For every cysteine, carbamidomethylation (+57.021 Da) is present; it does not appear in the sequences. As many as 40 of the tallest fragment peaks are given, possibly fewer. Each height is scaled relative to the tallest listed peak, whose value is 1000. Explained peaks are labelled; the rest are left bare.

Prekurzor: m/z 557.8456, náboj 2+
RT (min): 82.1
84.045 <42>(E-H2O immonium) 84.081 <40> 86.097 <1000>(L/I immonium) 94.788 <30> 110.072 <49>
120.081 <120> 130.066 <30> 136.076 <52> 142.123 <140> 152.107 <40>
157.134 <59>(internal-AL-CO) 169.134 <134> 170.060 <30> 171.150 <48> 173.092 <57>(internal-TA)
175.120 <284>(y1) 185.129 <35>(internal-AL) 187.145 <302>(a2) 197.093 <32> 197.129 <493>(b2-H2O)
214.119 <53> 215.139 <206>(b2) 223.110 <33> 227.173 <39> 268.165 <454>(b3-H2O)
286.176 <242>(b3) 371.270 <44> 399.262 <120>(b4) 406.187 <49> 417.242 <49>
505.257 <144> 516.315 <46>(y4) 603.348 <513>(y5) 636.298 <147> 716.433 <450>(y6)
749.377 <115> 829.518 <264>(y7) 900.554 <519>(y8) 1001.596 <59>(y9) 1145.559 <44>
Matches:
  LTALLSVLER: 0.99
Modified residues: none
Elemental formula: C50H91N13O15
Error: +0.8 ppm
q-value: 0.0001
Residues whose order the peaks leave open: V7-E9

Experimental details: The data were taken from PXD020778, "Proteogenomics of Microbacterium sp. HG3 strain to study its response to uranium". The sample analysed here came from Microbacterium sp. The sample: strain: HG3. Protease: trypsin. Source instrument: Q Exactive HF.